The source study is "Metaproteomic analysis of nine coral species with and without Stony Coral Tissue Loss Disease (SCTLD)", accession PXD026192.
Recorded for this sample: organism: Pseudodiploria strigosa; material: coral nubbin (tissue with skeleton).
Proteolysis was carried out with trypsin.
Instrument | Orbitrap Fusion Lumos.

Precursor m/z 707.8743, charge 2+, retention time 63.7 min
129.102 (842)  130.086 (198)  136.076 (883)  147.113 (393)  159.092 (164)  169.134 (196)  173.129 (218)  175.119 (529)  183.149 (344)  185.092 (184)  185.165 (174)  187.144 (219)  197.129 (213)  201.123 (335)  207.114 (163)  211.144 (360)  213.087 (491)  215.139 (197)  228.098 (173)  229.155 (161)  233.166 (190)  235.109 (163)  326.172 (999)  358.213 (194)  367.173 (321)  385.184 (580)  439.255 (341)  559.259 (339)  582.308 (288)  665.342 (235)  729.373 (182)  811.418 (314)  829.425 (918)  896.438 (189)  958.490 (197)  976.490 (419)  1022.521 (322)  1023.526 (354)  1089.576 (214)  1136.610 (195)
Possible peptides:
  DPILFPSFIHTQ: 90%
Mods: none
Calculated monoisotopic mass: 1413.7293 Da
Share of listed intensity explained: 39%
Neutral mass: 1413.734 Da
Peak assignments:
y3 +HTQ 385.184
y7 829.425
y8 +F 976.490
y9 +L 1089.576
b2 +DP 213.087
b3 +I 326.172
b4 +L 439.255
y3-H2O 367.173
y7-H2O 811.418
a2 185.092
int LFP 358.213
int PSFIH 582.308